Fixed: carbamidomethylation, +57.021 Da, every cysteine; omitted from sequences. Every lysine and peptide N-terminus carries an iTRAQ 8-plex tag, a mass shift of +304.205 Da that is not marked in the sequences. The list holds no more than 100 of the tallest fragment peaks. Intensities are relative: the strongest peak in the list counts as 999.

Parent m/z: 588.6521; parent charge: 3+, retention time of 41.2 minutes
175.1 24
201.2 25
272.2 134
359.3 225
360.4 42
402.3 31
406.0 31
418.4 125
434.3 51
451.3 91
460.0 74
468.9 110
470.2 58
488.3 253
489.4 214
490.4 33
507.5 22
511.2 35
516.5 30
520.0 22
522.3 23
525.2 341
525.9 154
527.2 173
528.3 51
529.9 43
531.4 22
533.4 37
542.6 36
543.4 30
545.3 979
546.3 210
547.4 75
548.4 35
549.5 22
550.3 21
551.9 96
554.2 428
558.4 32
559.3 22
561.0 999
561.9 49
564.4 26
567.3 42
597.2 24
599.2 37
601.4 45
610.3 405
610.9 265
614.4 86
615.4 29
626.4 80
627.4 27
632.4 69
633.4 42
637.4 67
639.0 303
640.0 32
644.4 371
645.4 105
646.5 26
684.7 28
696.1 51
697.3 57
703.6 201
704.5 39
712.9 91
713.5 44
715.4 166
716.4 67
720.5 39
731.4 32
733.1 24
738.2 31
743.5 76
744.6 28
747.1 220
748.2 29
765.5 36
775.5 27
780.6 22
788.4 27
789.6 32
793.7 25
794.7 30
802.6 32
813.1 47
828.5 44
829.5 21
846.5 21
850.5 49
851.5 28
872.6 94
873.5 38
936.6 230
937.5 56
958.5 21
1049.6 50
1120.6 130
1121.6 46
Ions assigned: 175.1 y1, 272.2 y2, 359.3 y3, 488.3 y4, 545.3 y5, 644.4 y6, 715.4 y7, 828.5 y8, 418.4 b1, 720.5 b5, 936.6 b7, 468.9 b7^2, 1049.6 b8, 525.2 b8^2, 1120.6 b9, 561.0 b9^2, 610.3 b10^2, 639.0 b11^2, 703.6 b12^2, 747.1 b13^2, 527.2 y5-H2O, 626.4 y6-H2O, 558.4 b3-H2O, 551.9 b9-H2O^2, 360.4 y3+i, 546.3 y5+i, 645.4 y6+i, 716.4 y7+i, 829.5 y8+i, 937.5 b7+i, 1121.6 b9+i
Best match: LASGSSELAVGESPR
How sure: 99%
Theoretical neutral mass: 1762.9368 Da
Cleavages seen: 10 of 14
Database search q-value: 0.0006
From protein: Sorting nexin 7 (Snx7, F7EXP7)
Residues: 119-133

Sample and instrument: Sampled organism(s): Rattus rattus. The sample: material: INS-1E insulinoma cells; strain: INS-1E. Proteins were cut into peptides with trypsin. Instrument = LTQ Orbitrap Velos; fragmentation = CID. Expect fragment mass errors of up to 0.5 m/z.